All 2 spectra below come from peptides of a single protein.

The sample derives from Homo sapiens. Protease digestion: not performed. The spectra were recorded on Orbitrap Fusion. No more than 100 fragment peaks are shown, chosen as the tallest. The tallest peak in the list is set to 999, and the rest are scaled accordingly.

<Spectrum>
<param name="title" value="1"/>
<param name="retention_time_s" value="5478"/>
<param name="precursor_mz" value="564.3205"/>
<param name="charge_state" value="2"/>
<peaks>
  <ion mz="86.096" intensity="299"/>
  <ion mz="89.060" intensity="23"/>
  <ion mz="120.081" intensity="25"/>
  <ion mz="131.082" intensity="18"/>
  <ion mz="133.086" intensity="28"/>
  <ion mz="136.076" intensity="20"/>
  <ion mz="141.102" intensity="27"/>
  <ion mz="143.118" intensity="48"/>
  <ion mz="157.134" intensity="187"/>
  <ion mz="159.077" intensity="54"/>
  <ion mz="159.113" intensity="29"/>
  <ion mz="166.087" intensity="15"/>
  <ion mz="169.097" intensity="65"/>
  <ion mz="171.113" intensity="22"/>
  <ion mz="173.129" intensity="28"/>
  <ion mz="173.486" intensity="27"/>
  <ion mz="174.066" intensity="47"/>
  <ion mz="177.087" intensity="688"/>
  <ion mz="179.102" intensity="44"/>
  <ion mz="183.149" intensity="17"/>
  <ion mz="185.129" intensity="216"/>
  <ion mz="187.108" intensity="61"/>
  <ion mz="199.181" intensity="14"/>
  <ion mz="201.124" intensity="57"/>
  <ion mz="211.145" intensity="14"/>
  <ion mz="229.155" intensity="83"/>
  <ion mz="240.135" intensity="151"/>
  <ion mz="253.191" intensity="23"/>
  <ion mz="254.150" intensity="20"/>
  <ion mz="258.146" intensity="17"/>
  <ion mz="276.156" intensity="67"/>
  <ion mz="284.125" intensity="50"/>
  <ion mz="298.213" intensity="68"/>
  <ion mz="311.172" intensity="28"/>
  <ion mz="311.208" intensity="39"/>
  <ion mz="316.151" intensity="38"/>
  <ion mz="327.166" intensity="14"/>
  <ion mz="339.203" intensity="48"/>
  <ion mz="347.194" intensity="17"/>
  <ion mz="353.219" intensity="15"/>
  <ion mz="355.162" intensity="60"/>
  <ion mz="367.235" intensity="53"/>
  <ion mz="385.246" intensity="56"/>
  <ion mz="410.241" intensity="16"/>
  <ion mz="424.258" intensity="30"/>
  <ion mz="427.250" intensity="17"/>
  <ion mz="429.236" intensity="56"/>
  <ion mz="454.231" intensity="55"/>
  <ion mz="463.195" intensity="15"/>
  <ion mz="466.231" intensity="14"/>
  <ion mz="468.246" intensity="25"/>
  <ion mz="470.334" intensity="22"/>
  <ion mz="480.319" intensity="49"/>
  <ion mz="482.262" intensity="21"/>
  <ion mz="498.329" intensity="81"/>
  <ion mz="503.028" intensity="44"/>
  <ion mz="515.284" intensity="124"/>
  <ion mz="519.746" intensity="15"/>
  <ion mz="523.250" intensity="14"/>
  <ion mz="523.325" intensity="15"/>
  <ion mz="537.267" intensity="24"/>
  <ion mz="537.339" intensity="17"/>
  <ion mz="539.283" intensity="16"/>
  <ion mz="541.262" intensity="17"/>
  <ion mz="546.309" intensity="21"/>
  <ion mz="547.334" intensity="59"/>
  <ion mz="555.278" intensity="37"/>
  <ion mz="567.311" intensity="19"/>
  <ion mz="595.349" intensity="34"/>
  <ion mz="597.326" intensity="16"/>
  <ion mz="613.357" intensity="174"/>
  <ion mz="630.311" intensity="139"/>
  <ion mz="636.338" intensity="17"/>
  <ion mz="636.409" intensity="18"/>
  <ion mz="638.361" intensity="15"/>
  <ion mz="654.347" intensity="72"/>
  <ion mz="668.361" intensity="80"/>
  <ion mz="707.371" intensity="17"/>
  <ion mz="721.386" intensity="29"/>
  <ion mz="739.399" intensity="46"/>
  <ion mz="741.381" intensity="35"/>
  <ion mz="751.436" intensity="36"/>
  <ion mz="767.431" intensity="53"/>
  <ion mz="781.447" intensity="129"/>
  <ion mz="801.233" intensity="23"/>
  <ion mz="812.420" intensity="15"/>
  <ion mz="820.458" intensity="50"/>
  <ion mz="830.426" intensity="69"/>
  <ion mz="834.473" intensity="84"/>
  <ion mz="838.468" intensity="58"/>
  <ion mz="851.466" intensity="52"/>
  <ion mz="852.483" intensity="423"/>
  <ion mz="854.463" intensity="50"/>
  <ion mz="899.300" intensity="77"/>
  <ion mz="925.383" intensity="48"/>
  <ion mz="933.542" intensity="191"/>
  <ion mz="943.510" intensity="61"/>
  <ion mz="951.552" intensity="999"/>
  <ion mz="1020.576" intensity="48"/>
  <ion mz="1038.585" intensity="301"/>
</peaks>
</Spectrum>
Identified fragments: 177.087 -> y2, 276.156 -> y3, 347.194 -> y4, 515.284 -> y6, 630.311 -> y7, 830.426 -> y9, 943.510 -> y10, 185.129 -> b2, 298.213 -> b3, 385.246 -> b4, 498.329 -> b5, 613.357 -> b6, 781.447 -> b8, 852.483 -> b9, 951.552 -> b10, 1038.585 -> b11, 159.077 -> y2-H2O, 258.146 -> y3-H2O, 812.420 -> y9-H2O, 367.235 -> b4-H2O, 480.319 -> b5-H2O, 595.349 -> b6-H2O, 834.473 -> b9-H2O, 933.542 -> b10-H2O, 1020.576 -> b11-H2O, 157.134 -> a2, 470.334 -> a5, 141.102 -> int. PA-CO, 143.118 -> int. AV-CO, 159.113 -> int. VS-CO, 169.097 -> int. PA, 171.113 -> int. AV, 173.129 -> int. LS-CO, 187.108 -> int. VS, 201.124 -> int. LS, 240.135 -> int. PAA, 284.125 -> int. DPA, 316.151 -> int. SLD, 339.203 -> int. PAAV, 355.162 -> int. DPAA, 429.236 -> int. LSLD, 86.096 -> imm(L/I)
Top candidate: ALLSLDPAAVSA
Certainty: confident

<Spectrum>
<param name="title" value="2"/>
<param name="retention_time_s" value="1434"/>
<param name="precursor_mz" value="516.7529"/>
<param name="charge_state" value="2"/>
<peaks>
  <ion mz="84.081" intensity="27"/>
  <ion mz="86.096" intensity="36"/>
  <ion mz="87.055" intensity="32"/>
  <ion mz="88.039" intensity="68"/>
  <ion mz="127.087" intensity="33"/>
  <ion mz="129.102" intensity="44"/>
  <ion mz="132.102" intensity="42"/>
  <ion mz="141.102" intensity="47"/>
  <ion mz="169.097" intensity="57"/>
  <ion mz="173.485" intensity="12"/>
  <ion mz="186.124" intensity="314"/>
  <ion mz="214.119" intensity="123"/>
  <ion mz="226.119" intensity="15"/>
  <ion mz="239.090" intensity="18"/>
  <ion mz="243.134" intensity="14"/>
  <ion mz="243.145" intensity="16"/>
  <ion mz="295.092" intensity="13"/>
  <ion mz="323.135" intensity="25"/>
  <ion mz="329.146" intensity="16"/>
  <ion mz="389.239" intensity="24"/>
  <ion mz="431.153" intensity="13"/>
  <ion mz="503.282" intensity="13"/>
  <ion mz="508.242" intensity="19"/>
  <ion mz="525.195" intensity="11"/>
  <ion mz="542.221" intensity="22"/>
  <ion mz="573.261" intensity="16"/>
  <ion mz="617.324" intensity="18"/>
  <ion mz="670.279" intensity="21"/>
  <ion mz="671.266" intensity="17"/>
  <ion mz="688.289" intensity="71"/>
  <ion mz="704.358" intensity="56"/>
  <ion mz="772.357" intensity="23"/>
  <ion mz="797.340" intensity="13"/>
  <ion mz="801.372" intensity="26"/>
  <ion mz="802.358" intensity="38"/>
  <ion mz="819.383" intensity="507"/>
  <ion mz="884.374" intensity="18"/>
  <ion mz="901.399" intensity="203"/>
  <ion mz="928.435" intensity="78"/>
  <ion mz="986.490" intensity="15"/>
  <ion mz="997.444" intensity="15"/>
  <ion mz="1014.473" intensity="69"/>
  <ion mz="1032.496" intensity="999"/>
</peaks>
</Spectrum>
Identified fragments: 132.102 -> y1, 389.239 -> y3, 503.282 -> y4, 617.324 -> y5, 704.358 -> y6, 819.383 -> y7, 214.119 -> b2, 329.146 -> b3, 772.357 -> b7, 901.399 -> b8, 243.134 -> y2-H2O, 801.372 -> y7-H2O, 802.358 -> y7-NH3, 884.374 -> b8-NH3, 87.055 -> a1, 186.124 -> a2, 508.242 -> p-NH3^2, 1032.496 -> p, 243.145 -> int. NK, 431.153 -> int. DSNN, 84.081 -> imm(K-NH3), 86.096 -> imm(L/I), 88.039 -> imm(D)
Top candidate: NVDSNNKEL
Certainty: confident

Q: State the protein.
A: DNA-dependent protein kinase catalytic subunit (PRKDC, P78527).